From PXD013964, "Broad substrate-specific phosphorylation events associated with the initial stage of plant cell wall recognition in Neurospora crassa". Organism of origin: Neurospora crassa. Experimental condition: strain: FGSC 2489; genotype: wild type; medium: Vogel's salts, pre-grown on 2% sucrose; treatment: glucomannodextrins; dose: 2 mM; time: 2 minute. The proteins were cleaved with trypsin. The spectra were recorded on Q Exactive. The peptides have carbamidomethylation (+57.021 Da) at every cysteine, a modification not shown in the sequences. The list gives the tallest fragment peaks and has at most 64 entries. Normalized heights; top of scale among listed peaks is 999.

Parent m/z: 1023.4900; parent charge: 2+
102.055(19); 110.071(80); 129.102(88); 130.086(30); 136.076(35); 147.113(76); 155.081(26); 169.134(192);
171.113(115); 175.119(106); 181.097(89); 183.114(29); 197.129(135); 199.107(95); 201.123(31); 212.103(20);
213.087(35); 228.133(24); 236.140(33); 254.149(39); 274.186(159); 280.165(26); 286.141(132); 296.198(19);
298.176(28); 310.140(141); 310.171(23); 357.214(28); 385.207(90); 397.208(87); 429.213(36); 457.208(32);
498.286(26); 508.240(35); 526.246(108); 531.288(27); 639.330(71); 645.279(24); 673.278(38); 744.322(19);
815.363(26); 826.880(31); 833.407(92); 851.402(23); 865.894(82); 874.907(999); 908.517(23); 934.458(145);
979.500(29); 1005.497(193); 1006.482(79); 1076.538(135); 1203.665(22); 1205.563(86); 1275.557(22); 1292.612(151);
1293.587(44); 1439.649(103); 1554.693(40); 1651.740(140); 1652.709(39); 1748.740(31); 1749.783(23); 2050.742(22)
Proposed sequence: VPTPPDFSEAATSQSGAEVR
Certainty: high, 99%
Other contenders: none found
Modifications: none
Molecular formula: C87H136N24O33
Precursor error: -2.3 ppm
Share of listed intensity explained: 69%
Backbone bonds with an ion: 14 of 19
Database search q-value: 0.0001
Observed mass: 2044.965 Da
Fragment annotation: y17 2+ at 874.91; y10 at 1005.50; a2 at 169.13; y2 at 274.19; y13 at 1292.61; y9 at 934.46; int(PPD) at 310.14; y16 at 1651.74; b2 at 197.13; y11 at 1076.54; int(PT-CO) at 171.11; y1 at 175.12; y14 at 1439.65; int(PT) at 199.11; y8 at 833.41; int(PT-H2O) at 181.10; y12 at 1205.56; y17-H2O 2+ at 865.89; y15 at 1554.69; int(PPDFSE) at 673.28; int(PTPPD) at 508.24; int(PD) at 213.09; int(PPDF) at 457.21; b3 at 298.18; y5 at 531.29; b3-H2O at 280.17; y13-NH3 at 1275.56; imm. E at 102.06